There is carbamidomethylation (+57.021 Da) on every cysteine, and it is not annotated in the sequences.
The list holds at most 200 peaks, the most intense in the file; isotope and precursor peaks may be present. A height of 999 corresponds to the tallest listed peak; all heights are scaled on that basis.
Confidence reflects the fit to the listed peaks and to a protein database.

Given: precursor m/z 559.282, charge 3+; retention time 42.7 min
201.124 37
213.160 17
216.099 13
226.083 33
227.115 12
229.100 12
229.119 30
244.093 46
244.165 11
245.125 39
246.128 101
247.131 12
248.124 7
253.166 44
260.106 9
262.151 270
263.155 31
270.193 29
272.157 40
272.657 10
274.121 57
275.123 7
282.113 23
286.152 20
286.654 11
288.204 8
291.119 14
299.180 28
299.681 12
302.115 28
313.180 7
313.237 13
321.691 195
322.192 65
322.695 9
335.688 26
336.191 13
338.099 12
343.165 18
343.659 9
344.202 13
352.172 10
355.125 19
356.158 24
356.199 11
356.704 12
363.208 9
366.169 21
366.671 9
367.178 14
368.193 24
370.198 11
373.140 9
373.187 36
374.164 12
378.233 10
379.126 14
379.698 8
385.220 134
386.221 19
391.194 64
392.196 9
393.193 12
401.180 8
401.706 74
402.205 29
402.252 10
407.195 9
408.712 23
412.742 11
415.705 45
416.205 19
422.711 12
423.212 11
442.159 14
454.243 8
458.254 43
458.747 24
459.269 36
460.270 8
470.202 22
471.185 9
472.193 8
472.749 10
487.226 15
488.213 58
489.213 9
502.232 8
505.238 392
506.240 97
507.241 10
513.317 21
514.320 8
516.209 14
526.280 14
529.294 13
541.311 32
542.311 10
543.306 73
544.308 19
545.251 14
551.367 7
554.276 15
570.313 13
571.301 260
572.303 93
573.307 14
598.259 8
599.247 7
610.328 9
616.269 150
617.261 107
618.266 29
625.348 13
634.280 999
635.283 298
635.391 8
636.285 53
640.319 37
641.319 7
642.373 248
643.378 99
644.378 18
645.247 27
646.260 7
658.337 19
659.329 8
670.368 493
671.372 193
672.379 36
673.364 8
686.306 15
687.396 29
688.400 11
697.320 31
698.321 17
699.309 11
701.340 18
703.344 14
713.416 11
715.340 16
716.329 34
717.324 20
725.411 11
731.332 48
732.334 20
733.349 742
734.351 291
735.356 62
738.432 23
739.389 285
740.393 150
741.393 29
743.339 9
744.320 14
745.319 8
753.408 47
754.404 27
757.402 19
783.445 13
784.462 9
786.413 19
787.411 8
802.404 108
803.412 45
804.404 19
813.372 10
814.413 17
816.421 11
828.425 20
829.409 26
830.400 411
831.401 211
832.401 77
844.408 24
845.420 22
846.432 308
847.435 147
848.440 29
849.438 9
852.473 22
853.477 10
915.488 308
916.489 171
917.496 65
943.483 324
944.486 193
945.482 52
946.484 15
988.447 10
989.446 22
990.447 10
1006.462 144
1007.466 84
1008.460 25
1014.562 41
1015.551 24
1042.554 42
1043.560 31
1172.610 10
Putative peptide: LRDWVCLVENESR
Probability correct: 99%
Modified residues: only the fixed ones; Elemental formula: C71H114N22O23S; Theoretical neutral mass: 1674.8148 Da; Explained intensity: 78%; Observed mass: 1674.824 Da
Annotation:
int(VE-CO) 201.124
int(LV) 213.160
int(EN-CO) 216.099
int(EN-H2O) 226.083
int(VE) 229.119
int(EN) 244.093
y(2)-NH3 245.125
int(CL-CO) 246.128
int(CL-CO) 13C 247.131
b(2)-NH3 253.166
int(VC) 260.106
y(2) 262.151
y(2) 13C 263.155
b(2) 270.193
int(CL) 274.121
int(CL) 13C 275.123
b(4)^2 286.152
b(4)^2 13C 286.654
int(DW) 302.115
b(5)^2 335.688
b(5)^2 13C 336.191
y(6)^2 367.178
b(3)-NH3 368.193
y(3)-H2O 373.187
y(3)-NH3 374.164
b(3) 385.220
b(3) 13C 386.221
y(3) 391.194
y(3) 13C 392.196
int(DWV) 401.180
b(6)^2 415.705
b(6)^2 13C 416.205
y(4)-H2O 487.226
y(4)-NH3 488.213
y(4)-NH3 13C 489.213
int(CLVE) 502.232
y(4) 505.238
y(4) 13C 506.240
y(4) 13C2 507.241
a(4) 543.306
a(4) 13C 544.308
b(4)-NH3 554.276
b(4) 571.301
b(4) 13C 572.303
b(4) 13C2 573.307
y(5)-H2O 616.269
y(5) 634.280
y(5) 13C 635.283
y(5) 13C2 636.285
a(5) 642.373
a(5) 13C 643.378
a(5) 13C2 644.378
b(5) 670.368
b(5) 13C 671.372
b(5) 13C2 672.379
y(6)-H2O 715.340
y(6)-NH3 716.329
y(6) 733.349
y(6) 13C 734.351
y(6) 13C2 735.356
a(6) 802.404
a(6) 13C 803.412
b(6)-NH3 813.372
y(7)-H2O 828.425
y(7)-NH3 829.409
b(6) 830.400
b(6) 13C 831.401
b(6) 13C2 832.401
y(7) 846.432
y(7) 13C 847.435
y(7) 13C2 848.440
y(7) 13C3 849.438
a(7) 915.488
a(7) 13C 916.489
a(7) 13C2 917.496
b(7) 943.483
b(7) 13C 944.486
b(7) 13C2 945.482
b(7) 13C3 946.484
y(8)-H2O 988.447
y(8)-NH3 989.446
y(8)-NH3 13C 990.447
y(8) 1006.462
y(8) 13C 1007.466
a(8) 1014.562
b(8) 1042.554
b(8) 13C 1043.560

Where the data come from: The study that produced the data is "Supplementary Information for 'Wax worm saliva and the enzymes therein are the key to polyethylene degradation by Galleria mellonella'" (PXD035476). The material is from Galleria mellonella. Sample conditions: material: saliva; time: larva; medium: beeswax. The digestion used trypsin. The instrument used was Q Exactive HF.